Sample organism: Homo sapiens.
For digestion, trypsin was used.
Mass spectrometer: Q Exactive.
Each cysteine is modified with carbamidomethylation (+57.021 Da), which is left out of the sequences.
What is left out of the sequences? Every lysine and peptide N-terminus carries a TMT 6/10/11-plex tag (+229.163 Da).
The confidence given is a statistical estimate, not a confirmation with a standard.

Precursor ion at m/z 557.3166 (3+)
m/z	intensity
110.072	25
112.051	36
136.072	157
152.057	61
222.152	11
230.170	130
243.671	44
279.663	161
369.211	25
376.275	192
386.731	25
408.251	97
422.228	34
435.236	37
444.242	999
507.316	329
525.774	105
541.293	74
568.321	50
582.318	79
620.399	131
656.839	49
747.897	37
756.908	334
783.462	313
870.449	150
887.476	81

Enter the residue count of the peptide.
Number of residues: 10.

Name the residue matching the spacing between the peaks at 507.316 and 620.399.
Delta = 113.083; match: leucine or isoleucine (L/I) (residue mass 113.084).

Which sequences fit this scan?
1. GRDLTDYLMK (prob. 0.99)

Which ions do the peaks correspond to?
444.242 = b6 2+; 507.316 = y2; 783.462 = y4; 376.275 = y1; 279.663 = b3 2+; 870.449 = b6-NH3; 620.399 = y3; 230.170 = tag ion; 525.774 = b7 2+; 887.476 = b6; 582.318 = b8 2+; 541.293 = b3-NH3; 435.236 = b6-H2O 2+; 386.731 = b5 2+; 222.152 = b2 2+

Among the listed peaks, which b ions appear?
b2, b3, b5, b6, b7 and b8.